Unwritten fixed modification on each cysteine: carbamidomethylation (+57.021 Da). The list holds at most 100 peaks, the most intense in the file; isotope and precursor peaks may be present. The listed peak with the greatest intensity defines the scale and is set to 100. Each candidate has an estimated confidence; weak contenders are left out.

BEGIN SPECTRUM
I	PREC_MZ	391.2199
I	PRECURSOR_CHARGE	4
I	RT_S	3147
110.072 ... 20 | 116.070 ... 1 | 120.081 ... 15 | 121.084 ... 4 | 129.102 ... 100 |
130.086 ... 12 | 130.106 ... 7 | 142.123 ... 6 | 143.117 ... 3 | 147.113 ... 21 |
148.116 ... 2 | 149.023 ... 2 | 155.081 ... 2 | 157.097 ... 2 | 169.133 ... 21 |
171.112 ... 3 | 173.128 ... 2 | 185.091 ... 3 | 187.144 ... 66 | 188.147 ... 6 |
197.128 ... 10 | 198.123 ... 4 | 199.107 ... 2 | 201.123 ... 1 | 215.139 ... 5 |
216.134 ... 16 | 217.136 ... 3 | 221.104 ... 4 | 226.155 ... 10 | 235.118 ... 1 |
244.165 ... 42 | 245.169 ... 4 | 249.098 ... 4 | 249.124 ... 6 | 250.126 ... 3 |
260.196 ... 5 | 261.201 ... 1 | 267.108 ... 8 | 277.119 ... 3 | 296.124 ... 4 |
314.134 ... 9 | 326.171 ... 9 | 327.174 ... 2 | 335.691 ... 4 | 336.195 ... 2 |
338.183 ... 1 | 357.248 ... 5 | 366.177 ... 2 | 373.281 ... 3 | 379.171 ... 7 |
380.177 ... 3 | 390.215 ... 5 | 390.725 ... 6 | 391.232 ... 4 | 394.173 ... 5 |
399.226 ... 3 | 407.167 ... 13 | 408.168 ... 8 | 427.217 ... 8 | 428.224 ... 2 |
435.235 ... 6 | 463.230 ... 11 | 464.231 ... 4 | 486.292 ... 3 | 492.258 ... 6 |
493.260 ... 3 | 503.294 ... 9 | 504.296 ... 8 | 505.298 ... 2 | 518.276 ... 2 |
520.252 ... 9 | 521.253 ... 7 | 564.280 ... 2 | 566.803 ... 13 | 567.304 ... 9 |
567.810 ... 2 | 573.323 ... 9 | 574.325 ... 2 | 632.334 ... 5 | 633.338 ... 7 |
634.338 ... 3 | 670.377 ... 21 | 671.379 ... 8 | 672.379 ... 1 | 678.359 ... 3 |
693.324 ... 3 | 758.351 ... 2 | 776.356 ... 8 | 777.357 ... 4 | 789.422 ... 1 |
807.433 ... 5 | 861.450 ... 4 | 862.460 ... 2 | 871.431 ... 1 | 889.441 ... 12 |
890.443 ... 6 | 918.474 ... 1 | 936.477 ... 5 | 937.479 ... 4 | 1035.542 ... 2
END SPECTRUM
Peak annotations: 147.113 y1 +K | 244.165 y2 +P | 357.248 y3 +L | 486.292 y4 +E | 573.323 y5 +S | 670.377 y6 +P | 335.691 y6++ | 807.433 y7 +H | 936.477 y8 +E | 1035.542 y9 +V | 518.276 y9++ | 566.803 y10++ +P | 215.139 b2 +TI | 129.102 y1-H2O | 130.086 y1-NH3 | 226.155 y2-H2O | 789.422 y7-H2O | 918.474 y8-H2O | 197.128 b2-H2O | 187.144 a2 | 296.124 internal-PSE-H2O | 314.134 internal-PSE | 326.171 internal-PVE | 366.177 internal-VEH | 427.217 internal-PSEL | 463.230 internal-PVEH | 110.072 imm H | 130.106 y1-H2O isotope | 148.116 y1 isotope | 188.147 a2 isotope | 245.169 y2 isotope | 327.174 internal-PVE isotope | 336.195 y6++ isotope | 428.224 internal-PSEL isotope | 464.231 internal-PVEH isotope | 567.304 y10++ isotope | 567.810 y10++ 2nd isotope | 574.325 y5 isotope | 671.379 y6 isotope | 672.379 y6 2nd isotope | 937.479 y8 isotope
Interpretation: TISKPVEHPSELPK
Match confidence: confident
Modifications: none | Error: -0.4 ppm | Explained intensity: 61% | Bond coverage: 11 of 13 | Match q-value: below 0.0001 | Precursor neutral mass: 1560.850 Da | Stretches of unproven order: T1-I2, S3-K4

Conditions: The biological source of the sample is Glycine max. Sample details: material: leaf; setting: growth chamber, vermiculite; time: 28 days after planting. For digestion, trypsin was used. Instrument | Q Exactive HF.